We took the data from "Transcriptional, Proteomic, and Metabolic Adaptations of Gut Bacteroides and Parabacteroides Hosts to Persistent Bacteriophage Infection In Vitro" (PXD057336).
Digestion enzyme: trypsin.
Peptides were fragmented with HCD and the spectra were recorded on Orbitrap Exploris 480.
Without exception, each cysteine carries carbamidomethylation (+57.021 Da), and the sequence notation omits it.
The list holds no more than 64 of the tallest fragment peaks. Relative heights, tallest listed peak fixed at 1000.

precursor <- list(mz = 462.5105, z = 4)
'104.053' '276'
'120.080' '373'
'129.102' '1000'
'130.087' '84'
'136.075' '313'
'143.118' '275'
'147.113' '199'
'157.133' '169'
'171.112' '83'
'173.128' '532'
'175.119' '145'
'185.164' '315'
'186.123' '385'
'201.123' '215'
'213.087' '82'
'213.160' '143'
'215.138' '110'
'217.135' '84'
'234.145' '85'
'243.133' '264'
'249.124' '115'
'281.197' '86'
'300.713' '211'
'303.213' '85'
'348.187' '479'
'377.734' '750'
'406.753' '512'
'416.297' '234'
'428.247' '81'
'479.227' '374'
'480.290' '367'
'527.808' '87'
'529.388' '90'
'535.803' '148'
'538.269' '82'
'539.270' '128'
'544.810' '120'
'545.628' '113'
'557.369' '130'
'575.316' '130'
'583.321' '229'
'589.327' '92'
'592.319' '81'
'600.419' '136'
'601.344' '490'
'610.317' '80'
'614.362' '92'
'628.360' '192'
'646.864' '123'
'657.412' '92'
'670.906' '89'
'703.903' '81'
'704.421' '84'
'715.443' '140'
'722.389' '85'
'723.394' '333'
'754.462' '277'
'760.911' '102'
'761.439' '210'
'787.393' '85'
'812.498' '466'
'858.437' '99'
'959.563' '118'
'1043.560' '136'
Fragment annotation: y1 +K at 147.113, y2 +S at 234.145, y4 +GG at 348.187, y5 +M at 479.227, y12++ at 646.864, y14++ +DI at 760.911, y15+++ +N at 545.628, y16+++ +L at 583.321, b2 +VL at 213.160, b11++ at 628.360, y1-H2O at 129.102, y1-NH3 at 130.087, a2 at 185.164, imm. M at 104.053, imm. F at 120.080
Candidate: VLNDIKRPFTAIMGGSK
Conf.: 99%
Could also be: none close
Mods: none
Matched intensity: 31%
Observed mass: 1846.013 Da